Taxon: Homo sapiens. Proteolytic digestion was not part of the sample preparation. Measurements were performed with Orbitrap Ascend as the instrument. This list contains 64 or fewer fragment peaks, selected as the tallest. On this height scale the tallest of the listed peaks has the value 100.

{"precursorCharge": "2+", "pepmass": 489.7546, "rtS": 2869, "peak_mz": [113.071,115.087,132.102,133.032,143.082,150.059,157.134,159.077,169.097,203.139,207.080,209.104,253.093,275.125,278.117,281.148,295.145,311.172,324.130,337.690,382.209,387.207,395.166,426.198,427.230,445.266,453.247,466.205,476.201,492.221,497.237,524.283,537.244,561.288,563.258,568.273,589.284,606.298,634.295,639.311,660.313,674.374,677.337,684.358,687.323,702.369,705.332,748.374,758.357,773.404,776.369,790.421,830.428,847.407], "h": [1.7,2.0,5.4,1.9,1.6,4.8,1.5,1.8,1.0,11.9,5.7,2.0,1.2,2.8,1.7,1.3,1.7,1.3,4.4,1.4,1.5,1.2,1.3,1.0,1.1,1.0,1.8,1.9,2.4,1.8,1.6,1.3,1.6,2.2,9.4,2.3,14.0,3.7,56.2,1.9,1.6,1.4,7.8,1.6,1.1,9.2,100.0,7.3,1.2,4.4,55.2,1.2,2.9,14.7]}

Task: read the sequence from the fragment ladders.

The precursor is at m/z 489.7546, its charge is 2+, and its neutral mass is 977.495 Da.

b ions: N-terminus first, starting mass one proton (1.007):
b2 209.104: +208.097 = tentatively A + H, order unknown
b3 324.130: +115.026 = D
b5 492.221: +168.091 = tentatively A + P, order unknown
b6 563.258: +71.037 = A
b7 634.295: +71.037 = A
b8 705.332: +71.037 = A
b9 776.369: +71.037 = A
b10 847.407: +71.038 = A
Mass difference, last b ion to MH+ minus H2O: 113.08 = L/I

These steps get as far as <208.097>D<168.091>AAAAAL, leaving the gaps open. L is written for L/I.

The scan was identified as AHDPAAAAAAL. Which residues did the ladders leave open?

208.097 Da is AH, whose residues add up to 208.096.
168.091 Da is PA, whose residues add up to 168.090.
Whole peptide: calculated 977.493 Da, measured 977.495.

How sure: 99%
Assigned peaks:
y1+ 132.102
y2+ 203.139
b2+ 209.104
b3+ 324.130
b5+ 492.221
b6+ 563.258
b7+ 634.295
b8+ 705.332
b9+ 776.369
b10+ 847.407
b8-H2O+ 687.323
b9-H2O+ 758.357
a7+ 606.298
a8+ 677.337
a9+ 748.374
internal AA-CO 115.087
internal AA 143.082
internal PA 169.097
internal HD 253.093
internal PAAA 311.172
internal PAAAA 382.209
internal PAAAAA 453.247
Further peaks fit a co-eluting peptide: HHSNLIAGM (2+), giving y1+ 150.059, y2+ 207.080, b2+ 275.125, y3+ 278.117, b4+ 476.201, b5+ 589.284, b6+ 702.369, b7+ 773.404, b8+ 830.428